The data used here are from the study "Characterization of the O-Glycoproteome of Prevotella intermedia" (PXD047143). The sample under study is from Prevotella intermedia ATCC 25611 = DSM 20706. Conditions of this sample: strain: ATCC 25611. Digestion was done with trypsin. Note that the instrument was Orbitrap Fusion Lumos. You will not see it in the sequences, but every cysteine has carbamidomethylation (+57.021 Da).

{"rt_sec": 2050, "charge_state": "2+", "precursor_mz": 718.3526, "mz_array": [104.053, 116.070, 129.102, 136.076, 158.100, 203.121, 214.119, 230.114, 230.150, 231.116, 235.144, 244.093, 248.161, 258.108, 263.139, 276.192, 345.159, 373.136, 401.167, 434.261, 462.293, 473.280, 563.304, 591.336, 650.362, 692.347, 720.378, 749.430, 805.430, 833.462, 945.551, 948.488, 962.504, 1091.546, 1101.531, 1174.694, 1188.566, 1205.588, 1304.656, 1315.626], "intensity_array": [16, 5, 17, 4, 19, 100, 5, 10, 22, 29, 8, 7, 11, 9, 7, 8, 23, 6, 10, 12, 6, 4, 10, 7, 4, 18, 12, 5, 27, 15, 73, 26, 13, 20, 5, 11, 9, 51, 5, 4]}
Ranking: {"MVNE[Methyl]E[Methyl]LEESVTK": 0.90}
PTMs: methylation on E4 and methylation on E5
Formula: C60H102N14O24S
Calculated monoisotopic mass: 1434.6912 Da
Precursor error: -0.4 ppm
Share of listed intensity explained: 64%
Bonds covered: 9 of 11
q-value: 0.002
Observed mass: 1434.691 Da
Fragment ions: [(203.121, "a2+"), (1205.588, "y10+"), (231.116, "b2+"), (805.430, "y7+"), (948.488, "y8+"), (345.159, "b3+"), (230.150, "y2-H2O+"), (1091.546, "y9+"), (692.347, "y6+"), (129.102, "y1-H2O+"), (104.053, "imm M"), (434.261, "y4+"), (248.161, "y2+"), (401.167, "internal-NE[Methyl]E[Methyl]"), (563.304, "y5+"), (230.114, "internal-NE[Methyl]-CO"), (258.108, "internal-NE[Methyl]"), (214.119, "internal-VN"), (1304.656, "y11+")]